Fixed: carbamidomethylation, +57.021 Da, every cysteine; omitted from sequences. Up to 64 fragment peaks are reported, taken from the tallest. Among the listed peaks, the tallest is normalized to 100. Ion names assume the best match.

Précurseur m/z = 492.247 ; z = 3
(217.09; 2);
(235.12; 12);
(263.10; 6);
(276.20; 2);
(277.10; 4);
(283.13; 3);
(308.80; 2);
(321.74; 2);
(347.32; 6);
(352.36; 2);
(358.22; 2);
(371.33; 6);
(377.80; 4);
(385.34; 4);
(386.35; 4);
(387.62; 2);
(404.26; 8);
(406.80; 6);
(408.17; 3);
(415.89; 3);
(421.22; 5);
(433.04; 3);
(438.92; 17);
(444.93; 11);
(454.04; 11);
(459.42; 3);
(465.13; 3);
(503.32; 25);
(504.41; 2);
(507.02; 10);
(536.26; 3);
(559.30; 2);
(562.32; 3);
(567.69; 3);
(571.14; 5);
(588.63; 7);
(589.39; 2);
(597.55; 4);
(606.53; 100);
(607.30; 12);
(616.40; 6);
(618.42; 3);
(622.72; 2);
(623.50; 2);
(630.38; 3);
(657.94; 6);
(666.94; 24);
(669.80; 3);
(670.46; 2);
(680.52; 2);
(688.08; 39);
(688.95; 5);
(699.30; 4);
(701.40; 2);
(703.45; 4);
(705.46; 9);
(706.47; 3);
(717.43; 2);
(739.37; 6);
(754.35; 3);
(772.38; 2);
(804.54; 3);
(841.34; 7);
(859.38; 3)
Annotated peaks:
m/z 503.32: y4
m/z 666.94: y12(2+)
m/z 404.26: y3
m/z 616.40: y5
m/z 703.45: y6
m/z 859.38: b9
m/z 701.40: b7
m/z 504.41: y4 13C
m/z 772.38: b8
Top hit: AAPSCVDASIVEQK 0.99
Mods: only the fixed ones | Cleavages seen: 6 of 13 | Observed mass: 1473.719 Da | Residues the ladder does not order: P3-D7, E12-K14

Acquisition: Species listed for the study: Mus musculus and Rattus norvegicus. Conditions of this sample: material: brain membrane fraction; treatment: affinity purification with anti-NRX1-3; method: Orbitrap Elite, CID top10. Proteins were proteolysed with trypsin. Fragmentation was done with CID. Expect fragment mass errors of up to 0.5 m/z.